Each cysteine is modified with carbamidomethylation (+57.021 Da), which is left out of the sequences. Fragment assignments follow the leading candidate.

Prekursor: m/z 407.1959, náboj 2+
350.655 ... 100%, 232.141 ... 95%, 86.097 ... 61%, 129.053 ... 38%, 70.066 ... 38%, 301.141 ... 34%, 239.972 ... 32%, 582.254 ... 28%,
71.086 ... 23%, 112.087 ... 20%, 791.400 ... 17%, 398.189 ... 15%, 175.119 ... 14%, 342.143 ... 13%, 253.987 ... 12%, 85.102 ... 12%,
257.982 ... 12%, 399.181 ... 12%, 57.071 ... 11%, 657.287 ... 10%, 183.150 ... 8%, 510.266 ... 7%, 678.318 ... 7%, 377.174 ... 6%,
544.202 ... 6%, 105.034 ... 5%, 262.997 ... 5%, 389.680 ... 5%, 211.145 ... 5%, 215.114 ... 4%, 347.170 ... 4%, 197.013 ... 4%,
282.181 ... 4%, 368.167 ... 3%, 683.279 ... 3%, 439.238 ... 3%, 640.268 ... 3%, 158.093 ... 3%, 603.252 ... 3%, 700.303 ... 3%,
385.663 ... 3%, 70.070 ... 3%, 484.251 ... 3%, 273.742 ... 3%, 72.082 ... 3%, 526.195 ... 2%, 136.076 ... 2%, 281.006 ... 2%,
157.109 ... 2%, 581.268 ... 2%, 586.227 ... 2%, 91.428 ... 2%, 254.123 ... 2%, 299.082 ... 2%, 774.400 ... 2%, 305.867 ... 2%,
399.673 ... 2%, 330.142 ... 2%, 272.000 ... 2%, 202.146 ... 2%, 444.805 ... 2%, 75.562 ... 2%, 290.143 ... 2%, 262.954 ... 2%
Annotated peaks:
- y6++, 350.655
- y2, 232.141
- imm. L/I, 86.097
- imm. P, 70.066
- b5, 582.254
- imm. R-NH3, 112.087
- prec-H2O++, 398.189
- y1, 175.119
- y6-NH3++, 342.143
- a2, 183.150
- b2, 211.145
- y2-NH3, 215.114
- b3, 282.181
- y6-NH3, 683.279
- y1-NH3, 158.093
- y5, 603.252
- y6, 700.303
- internal-PAYD(+21.98)G, 526.195
- imm. Y, 136.076
- y1-H2O, 157.109
- y5-NH3, 586.227
Candidate: LPAYDGR and a sodium ion in place of a proton (+21.982 Da), position not fixed by the fragments, good, 90%

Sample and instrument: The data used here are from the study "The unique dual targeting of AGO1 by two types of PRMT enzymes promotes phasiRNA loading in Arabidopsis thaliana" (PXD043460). The sample derives from Arabidopsis thaliana. Recorded for this sample: extract: in-gel trypsin digest. Cleavage enzyme: trypsin. Which instrument? Q Exactive.